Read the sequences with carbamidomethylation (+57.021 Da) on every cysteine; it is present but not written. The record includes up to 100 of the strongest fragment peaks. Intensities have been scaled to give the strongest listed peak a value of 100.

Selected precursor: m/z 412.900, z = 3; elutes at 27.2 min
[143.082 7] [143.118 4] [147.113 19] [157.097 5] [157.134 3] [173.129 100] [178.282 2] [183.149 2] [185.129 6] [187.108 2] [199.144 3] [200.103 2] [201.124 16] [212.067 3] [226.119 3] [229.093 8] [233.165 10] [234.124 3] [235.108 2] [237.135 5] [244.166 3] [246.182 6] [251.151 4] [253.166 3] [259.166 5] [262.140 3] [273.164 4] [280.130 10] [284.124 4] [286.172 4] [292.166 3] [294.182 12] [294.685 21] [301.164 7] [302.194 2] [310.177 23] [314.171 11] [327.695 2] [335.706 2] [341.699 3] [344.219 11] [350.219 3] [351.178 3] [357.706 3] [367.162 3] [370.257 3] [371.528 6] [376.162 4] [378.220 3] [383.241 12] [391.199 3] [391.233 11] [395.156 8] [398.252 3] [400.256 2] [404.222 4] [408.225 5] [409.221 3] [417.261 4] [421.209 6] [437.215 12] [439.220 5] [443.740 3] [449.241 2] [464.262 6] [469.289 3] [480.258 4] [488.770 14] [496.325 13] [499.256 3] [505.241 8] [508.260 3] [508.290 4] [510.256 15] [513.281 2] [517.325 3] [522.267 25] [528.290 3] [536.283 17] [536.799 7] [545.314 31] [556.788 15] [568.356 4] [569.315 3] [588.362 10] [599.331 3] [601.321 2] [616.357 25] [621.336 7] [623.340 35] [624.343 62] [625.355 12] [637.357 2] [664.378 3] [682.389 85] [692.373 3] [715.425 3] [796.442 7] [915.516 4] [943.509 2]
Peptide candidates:
1. FLRQAVNNFK, probability 0.99
Modified residues: none; Elemental formula: C57H89N17O14; Calculated monoisotopic mass: 1235.6775 Da; Share of listed intensity explained: 20%; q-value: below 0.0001; Measured neutral mass: 1235.678 Da
Peak annotations:
| m/z | ion |
|---|---|
| 147.113 | y1 |
| 294.182 | y2 |
| 408.225 | y3 |
| 522.267 | y4 |
| 621.336 | y5 |
| 692.373 | y6 |
| 488.770 | y8(2+) |
| 417.261 | b3 |
| 273.164 | b4(2+) |
| 616.357 | b5 |
| 715.425 | b6 |
| 943.509 | b8 |
| 391.199 | y3-17 |
| 505.241 | y4-17 |
| 480.258 | y8-17(2+) |
| 536.799 | y9-17(2+) |
| 528.290 | b4-17 |
| 599.331 | b5-17 |
| 233.165 | a2 |
| 588.362 | a5 |
| 915.516 | a8 |
| 376.162 | NNF internal |
| 398.252 | LRQ internal |
| 469.289 | LRQA internal |

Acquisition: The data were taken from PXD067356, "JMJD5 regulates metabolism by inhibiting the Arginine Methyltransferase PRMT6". Species listed for the study: Homo sapiens and Mus musculus. Experimental condition: genotype: JMJD5 catalytically dead mutant. The protease used was trypsin. How were the spectra acquired? On Orbitrap Fusion Lumos, using HCD.